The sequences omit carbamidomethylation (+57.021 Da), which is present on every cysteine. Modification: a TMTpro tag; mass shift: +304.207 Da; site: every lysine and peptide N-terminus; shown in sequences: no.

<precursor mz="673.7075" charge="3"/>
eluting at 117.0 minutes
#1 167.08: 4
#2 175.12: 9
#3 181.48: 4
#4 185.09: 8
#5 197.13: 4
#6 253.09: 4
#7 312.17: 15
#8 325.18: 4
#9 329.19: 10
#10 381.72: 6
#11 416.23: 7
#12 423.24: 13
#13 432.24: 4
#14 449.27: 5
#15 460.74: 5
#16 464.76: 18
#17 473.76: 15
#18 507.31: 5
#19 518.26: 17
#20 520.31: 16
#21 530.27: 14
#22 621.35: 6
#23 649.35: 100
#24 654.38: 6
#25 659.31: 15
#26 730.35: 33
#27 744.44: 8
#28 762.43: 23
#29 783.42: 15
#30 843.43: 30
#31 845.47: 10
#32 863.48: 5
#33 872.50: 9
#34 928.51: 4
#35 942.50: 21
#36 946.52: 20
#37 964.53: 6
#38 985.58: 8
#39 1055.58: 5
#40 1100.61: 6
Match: GSAEITTLVLAENSPGR
ID confidence: 99%
Molecular formula: C80[13C]7H148N22[15N]2O30; Monoisotopic mass: 2018.0969 Da; Error: +1.9 ppm; Intensity explained: 70%; Bonds covered: 14 of 16; Precursor neutral mass: 2018.101 Da; Order not fixed by the main ion series: G1-S2, P15-G16
Annotated peaks:
#1 167.08: 4 = internal SP-H2O
#2 175.12: 9 = y1+
#3 181.48: 4 = unassigned
#4 185.09: 8 = internal SP
#5 197.13: 4 = unassigned
#6 253.09: 4 = unassigned
#7 312.17: 15 = y3-NH3+
#8 325.18: 4 = unassigned
#9 329.19: 10 = y3+
#10 381.72: 6 = unassigned
#11 416.23: 7 = y4+
#12 423.24: 13 = unassigned
#13 432.24: 4 = unassigned
#14 449.27: 5 = b2+
#15 460.74: 5 = unassigned
#16 464.76: 18 = unassigned
#17 473.76: 15 = unassigned
#18 507.31: 5 = unassigned
#19 518.26: 17 = unassigned
#20 520.31: 16 = b3+
#21 530.27: 14 = y5+
#22 621.35: 6 = a4+
#23 649.35: 100 = b4+
#24 654.38: 6 = unassigned
#25 659.31: 15 = y6+
#26 730.35: 33 = y7+
#27 744.44: 8 = unassigned
#28 762.43: 23 = b5+
#29 783.42: 15 = unassigned
#30 843.43: 30 = y8+
#31 845.47: 10 = b6-H2O+
#32 863.48: 5 = b6+
#33 872.50: 9 = unassigned
#34 928.51: 4 = unassigned
#35 942.50: 21 = y9+
#36 946.52: 20 = b7-H2O+
#37 964.53: 6 = b7+
#38 985.58: 8 = unassigned
#39 1055.58: 5 = y10+
#40 1100.61: 6 = unassigned

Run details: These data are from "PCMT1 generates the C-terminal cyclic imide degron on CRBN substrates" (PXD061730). The study covers Homo sapiens and Mus musculus. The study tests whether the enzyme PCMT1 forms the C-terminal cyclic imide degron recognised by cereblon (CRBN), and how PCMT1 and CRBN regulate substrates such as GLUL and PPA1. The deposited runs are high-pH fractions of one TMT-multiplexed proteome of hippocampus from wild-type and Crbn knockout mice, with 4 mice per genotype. The sample: run type: fraction series; material: hippocampus; tmt channels: wild type and Crbn knockout mice (4 each); fraction: 7. Proteolytic enzyme: trypsin. Spectra were recorded on Orbitrap Eclipse using HCD fragmentation.